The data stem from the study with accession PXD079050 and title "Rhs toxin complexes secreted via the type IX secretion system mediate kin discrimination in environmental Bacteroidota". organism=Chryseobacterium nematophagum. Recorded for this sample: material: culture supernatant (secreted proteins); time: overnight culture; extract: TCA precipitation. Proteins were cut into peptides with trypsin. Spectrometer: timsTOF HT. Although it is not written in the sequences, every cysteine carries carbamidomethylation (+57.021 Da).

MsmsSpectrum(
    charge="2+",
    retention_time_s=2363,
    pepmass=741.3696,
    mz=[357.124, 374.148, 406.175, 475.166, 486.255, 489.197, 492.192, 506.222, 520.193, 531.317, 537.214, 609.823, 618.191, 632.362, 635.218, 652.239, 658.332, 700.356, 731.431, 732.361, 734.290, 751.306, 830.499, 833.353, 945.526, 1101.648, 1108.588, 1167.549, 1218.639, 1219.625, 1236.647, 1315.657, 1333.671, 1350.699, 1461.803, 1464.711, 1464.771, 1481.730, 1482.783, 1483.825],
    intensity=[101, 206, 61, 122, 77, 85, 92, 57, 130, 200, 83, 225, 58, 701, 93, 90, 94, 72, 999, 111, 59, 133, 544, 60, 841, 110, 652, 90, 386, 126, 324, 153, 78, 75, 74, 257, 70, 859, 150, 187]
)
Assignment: MNQYDVVTGDLVK (prob. 99%)
Molecular formula: C64H104N16O22S; Explained intensity: 79%; Cleavages seen: 8 of 12; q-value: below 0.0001; Observed mass: 1480.725 Da; Residues whose order the peaks leave open: G9-K13
Labelled peaks:
357.124 → b3-NH3
374.148 → b3
406.175 → internal NQY
506.222 → internal QYDV
531.317 → y5
537.214 → b4
609.823 → y11-H2O++
632.362 → y6
635.218 → b5-NH3
652.239 → b5
731.431 → y7
732.361 → precursor-H2O++
751.306 → b6
830.499 → y8
833.353 → b7-NH3
945.526 → y9
1108.588 → y10
1218.639 → y11-H2O
1219.625 → y11-NH3
1236.647 → y11
1333.671 → y12-NH3
1350.699 → y12
1481.730 → precursor